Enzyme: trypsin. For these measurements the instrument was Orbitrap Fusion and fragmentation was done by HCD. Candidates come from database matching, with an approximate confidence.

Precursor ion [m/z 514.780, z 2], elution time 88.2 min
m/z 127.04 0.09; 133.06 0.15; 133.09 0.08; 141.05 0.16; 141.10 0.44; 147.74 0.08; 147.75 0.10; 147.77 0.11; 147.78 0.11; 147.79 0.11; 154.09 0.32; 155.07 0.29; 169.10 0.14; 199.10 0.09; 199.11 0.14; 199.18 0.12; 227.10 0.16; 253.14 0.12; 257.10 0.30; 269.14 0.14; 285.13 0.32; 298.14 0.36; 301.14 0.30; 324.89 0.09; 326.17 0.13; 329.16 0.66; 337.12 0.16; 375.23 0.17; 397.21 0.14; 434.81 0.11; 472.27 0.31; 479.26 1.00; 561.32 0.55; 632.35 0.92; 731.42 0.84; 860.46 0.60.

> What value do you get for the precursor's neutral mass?
1027.545 Da. Working: subtract the proton mass 1.00728 from the m/z, then multiply by 2.

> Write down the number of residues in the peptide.
9 residues in total.

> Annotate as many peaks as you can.
a2 (141.10) | b2 (169.10) | internal PE-CO (199.11) | internal PE (227.10) | b3 (298.14) | internal PEV (326.17) | y3 (375.23) | b4 (397.21) | y8++ (479.26) | y4 (561.32) | y5 (632.35) | y6 (731.42) | y7 (860.46)

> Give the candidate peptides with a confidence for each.
1. APEVAWVTR	0.99

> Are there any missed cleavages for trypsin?
Count: 0.

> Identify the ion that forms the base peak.
Ion y8++ is the peak at m/z 479.26: the last 8 residues (PEVAWVTR), charge 2+.